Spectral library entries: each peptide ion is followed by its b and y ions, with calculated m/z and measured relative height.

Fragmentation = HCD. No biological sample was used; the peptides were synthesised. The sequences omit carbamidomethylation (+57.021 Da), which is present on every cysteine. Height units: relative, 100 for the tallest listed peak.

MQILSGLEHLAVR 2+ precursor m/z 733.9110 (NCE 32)
175.119(8%) y(1)
260.106(100%) b(2)
274.187(3%) y(2)
345.224(7%) y(3)
373.190(36%) b(3)
447.761(2%) y(8)^2+
458.309(5%) y(4)
486.274(3%) b(4)
491.277(7%) y(9)^2+
547.819(8%) y(10)^2+
573.307(1%) b(5)
595.367(15%) y(5)
604.362(8%) y(11)^2+
630.328(1%) b(6)
668.391(2%) y(12)^2+
724.410(10%) y(6)
837.494(5%) y(7)
894.516(25%) y(8)
981.548(55%) y(9)
1009.514(1%) b(9)
1094.632(41%) y(10)
1122.598(1%) b(10)
1193.635(1%) b(11)
1207.716(26%) y(11)

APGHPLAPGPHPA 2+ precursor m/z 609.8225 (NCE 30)
169.097(10%) b(2)
187.108(68%) y(2)
363.178(59%) b(4)
497.267(16%) y(10)^2+
516.772(34%) b(11)^2+
573.314(8%) b(6)
574.304(26%) y(12)^2+
575.294(30%) y(6)
644.352(18%) b(7)
646.331(9%) y(7)
759.415(6%) y(8)
798.426(8%) b(9)
856.468(100%) y(9)
1032.537(20%) b(11)
1050.548(8%) y(11)

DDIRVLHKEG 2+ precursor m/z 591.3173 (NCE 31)
333.177(31%) y(3)
425.233(5%) b(7)^2+
470.236(11%) y(4)
476.290(85%) y(8)^2+
489.280(100%) b(8)^2+
500.246(4%) b(4)
533.804(11%) y(9)^2+
553.801(65%) b(9)^2+
583.320(7%) y(5)
599.315(3%) b(5)
682.388(2%) y(6)
712.399(16%) b(6)
838.489(2%) y(7)
849.458(36%) b(7)
977.553(3%) b(8)

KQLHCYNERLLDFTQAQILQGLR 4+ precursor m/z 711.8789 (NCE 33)
175.119(51%) y(1)
257.161(4%) b(2)
288.203(12%) y(2)
293.687(4%) y(5)^2+
345.224(36%) y(3)
370.245(4%) b(3)
473.283(49%) y(4)
507.304(9%) b(4)
524.265(13%) b(12)^3+
573.287(8%) b(13)^3+
586.367(100%) y(5)
606.970(9%) b(14)^3+
667.334(11%) b(5)
671.838(5%) b(10)^2+
699.451(72%) y(6)
728.380(14%) b(11)^2+
785.893(64%) b(12)^2+
827.510(43%) y(7)
859.428(51%) b(13)^2+
863.452(5%) y(21)^3+
898.547(34%) y(8)
909.951(36%) b(14)^2+
973.981(29%) b(15)^2+
1009.499(21%) b(16)^2+
1026.605(5%) y(9)
1073.529(20%) b(17)^2+

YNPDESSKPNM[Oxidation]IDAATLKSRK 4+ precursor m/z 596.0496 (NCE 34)
147.113(79%) y(1)
259.674(8%) y(4)^2+
278.114(92%) b(2)
316.216(17%) y(5)^2+
366.740(21%) y(6)^2+
390.246(38%) y(3)
402.259(12%) y(7)^2+
437.777(50%) y(8)^2+
455.250(4%) y(12)^3+
461.201(4%) b(8)^2+
487.601(21%) y(13)^3+
495.291(17%) y(9)^2+
518.341(58%) y(4)
530.299(4%) y(14)^3+
551.833(12%) y(10)^2+
559.310(17%) y(15)^3+
588.321(17%) y(16)^3+
669.677(54%) y(18)^3+
682.372(17%) y(12)^2+
702.028(96%) y(19)^3+
730.898(100%) y(13)^2+
732.473(46%) y(6)
794.946(12%) y(14)^2+
803.510(33%) y(7)
838.462(12%) y(15)^2+
874.547(38%) y(8)
881.978(25%) y(16)^2+
946.499(21%) y(17)^2+
989.574(50%) y(9)
1004.012(25%) y(18)^2+
1102.658(8%) y(10)
1460.789(8%) y(13)

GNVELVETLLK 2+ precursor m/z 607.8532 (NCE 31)
147.113(10%) y(1)
172.072(100%) b(2)
260.197(12%) y(2)
271.140(31%) b(3)
373.281(9%) y(3)
400.183(12%) b(4)
474.329(19%) y(4)
513.267(6%) b(5)
603.371(36%) y(5)
612.335(1%) b(6)
702.440(63%) y(6)
815.524(86%) y(7)
944.566(86%) y(8)
1043.635(18%) y(9)

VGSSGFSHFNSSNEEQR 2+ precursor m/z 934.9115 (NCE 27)
175.119(26%) y(1)
303.178(46%) y(2)
432.220(20%) y(3)
535.251(10%) b(6)
561.263(8%) y(4)
622.283(7%) b(7)
624.274(21%) y(10)^2+
667.790(21%) y(11)^2+
675.306(13%) y(5)
741.324(34%) y(12)^2+
759.342(49%) b(8)
762.338(23%) y(6)
769.835(28%) y(13)^2+
813.351(28%) y(14)^2+
847.856(7%) b(16)^2+
849.370(44%) y(7)
856.867(47%) y(15)^2+
885.377(30%) y(16)^2+
906.410(46%) b(9)
963.413(91%) y(8)
1020.453(20%) b(10)
1107.485(8%) b(11)
1110.481(100%) y(9)
1247.540(59%) y(10)
1308.560(5%) b(13)
1334.572(56%) y(11)
1437.603(8%) b(14)
1481.640(5%) y(12)
1538.662(7%) y(13)
1566.646(15%) b(15)
1694.704(7%) b(16)

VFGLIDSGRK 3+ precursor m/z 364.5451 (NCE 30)
147.113(16%) y(1)
224.137(14%) y(4)^2+
247.144(7%) b(2)
281.651(3%) y(5)^2+
304.166(5%) b(3)
338.193(18%) y(6)^2+
360.235(8%) y(3)
394.735(5%) y(7)^2+
423.246(20%) y(8)^2+
447.267(50%) y(4)
496.780(6%) y(9)^2+
562.294(100%) y(5)
675.378(64%) y(6)
788.462(10%) y(7)
845.484(15%) y(8)

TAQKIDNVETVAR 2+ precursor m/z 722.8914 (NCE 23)
173.092(11%) b(2)
175.119(10%) y(1)
246.156(10%) y(2)
301.151(27%) b(3)
345.224(8%) y(3)
429.246(23%) b(4)
446.272(17%) y(4)
542.330(47%) b(5)
572.820(46%) y(10)^2+
575.315(23%) y(5)
636.849(98%) y(11)^2+
657.357(23%) b(6)
672.367(19%) y(12)^2+
674.383(10%) y(6)
788.426(21%) y(7)
870.468(11%) b(8)
903.453(100%) y(8)
999.511(13%) b(9)
1016.537(94%) y(9)
1144.632(33%) y(10)
1270.664(7%) b(12)

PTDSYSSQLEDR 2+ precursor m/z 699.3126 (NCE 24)
175.119(15%) y(1)
199.108(44%) b(2)
290.146(20%) y(2)
314.135(36%) b(3)
401.167(32%) b(4)
419.188(23%) y(3)
532.273(28%) y(4)
564.230(23%) b(5)
747.363(46%) y(6)
834.395(100%) y(7)
866.353(6%) b(8)
979.437(5%) b(9)
997.458(40%) y(8)
1084.491(31%) y(9)
1199.517(91%) y(10)
1300.565(36%) y(11)

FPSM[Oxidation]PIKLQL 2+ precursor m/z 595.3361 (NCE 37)
132.102(24%) y(1)
245.128(39%) b(2)
260.160(24%) y(2)
332.160(22%) b(3)
373.245(11%) y(3)
479.196(33%) b(4)
501.340(44%) y(4)
521.802(16%) y(9)^2+
689.333(36%) b(6)
711.476(100%) y(6)
858.512(11%) y(7)
945.544(36%) y(8)

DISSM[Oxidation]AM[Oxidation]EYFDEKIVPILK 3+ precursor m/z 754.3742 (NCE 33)
147.113(23%) y(1)
229.118(43%) b(2)
260.197(34%) y(2)
316.150(11%) b(3)
373.281(4%) y(3)
405.794(2%) y(7)^2+
470.334(100%) y(4)
527.829(6%) y(9)^2+
569.402(21%) y(5)
601.363(6%) y(10)^2+
682.486(15%) y(6)
682.895(9%) y(11)^2+
747.416(11%) y(12)^2+
810.581(9%) y(7)
820.934(17%) y(13)^2+
856.452(30%) y(14)^2+
929.970(6%) y(15)^2+
939.624(11%) y(8)
973.486(4%) y(16)^2+
1017.002(11%) y(17)^2+
1054.651(11%) y(9)
1201.719(15%) y(10)
1364.782(9%) y(11)
1493.825(4%) y(12)

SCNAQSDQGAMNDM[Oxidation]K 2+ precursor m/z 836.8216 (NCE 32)
248.070(100%) b(2)
294.148(43%) y(2)
362.113(43%) b(3)
409.175(17%) y(3)
433.150(71%) b(4)
523.218(41%) y(4)
561.209(20%) b(5)
654.259(19%) y(5)
725.296(13%) y(6)
782.317(41%) y(7)
910.376(15%) y(8)
1025.403(32%) y(9)
1112.435(78%) y(10)
1240.493(13%) y(11)
1311.530(19%) y(12)